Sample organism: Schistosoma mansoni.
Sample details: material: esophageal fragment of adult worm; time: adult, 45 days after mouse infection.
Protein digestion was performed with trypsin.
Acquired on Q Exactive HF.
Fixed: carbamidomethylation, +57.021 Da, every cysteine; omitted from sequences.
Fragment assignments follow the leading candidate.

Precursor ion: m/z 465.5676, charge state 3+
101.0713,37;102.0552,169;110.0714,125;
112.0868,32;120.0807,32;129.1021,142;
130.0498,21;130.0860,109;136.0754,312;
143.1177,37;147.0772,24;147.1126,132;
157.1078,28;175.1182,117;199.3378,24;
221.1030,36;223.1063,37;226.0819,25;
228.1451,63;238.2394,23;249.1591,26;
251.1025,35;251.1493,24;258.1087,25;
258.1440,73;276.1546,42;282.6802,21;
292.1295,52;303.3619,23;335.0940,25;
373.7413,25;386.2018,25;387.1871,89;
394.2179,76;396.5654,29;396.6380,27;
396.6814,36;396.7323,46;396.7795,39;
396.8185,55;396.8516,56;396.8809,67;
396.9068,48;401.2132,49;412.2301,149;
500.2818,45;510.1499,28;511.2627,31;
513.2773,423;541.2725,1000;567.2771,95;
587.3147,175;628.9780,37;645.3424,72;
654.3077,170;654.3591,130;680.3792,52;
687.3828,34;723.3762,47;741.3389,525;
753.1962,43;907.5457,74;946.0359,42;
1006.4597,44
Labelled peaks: 147.1126 (y1+ +K), 276.1546 (y2+ +E), 567.2771 (y4+ +YQ), 654.3077 (y5+ +S), 741.3389 (y6+ +S), 228.1451 (b2+ +RA), 412.2301 (b4+ +PS), 541.2725 (b5+ +E), 654.3591 (b6+ +L), 129.1021 (y1-H2O+), 130.0860 (y1-NH3+), 258.1440 (y2-H2O+), 386.2018 (y3-H2O+), 387.1871 (y3-NH3+), 394.2179 (b4-H2O+), 723.3762 (b7-H2O+), 513.2773 (a5+), 223.1063 (internal SY-CO), 251.1025 (internal SY), 258.1087 (internal QE), 292.1295 (internal YQ), 101.0713 (Imm-Q), 102.0552 (Imm-E), 112.0868 (Imm-R-NH3), 136.0754 (Imm-Y)
Plausible peptides:
* RAPSELSSYQEK 99%
Bonds covered: 8 of 11
Organism: Schistosoma mansoni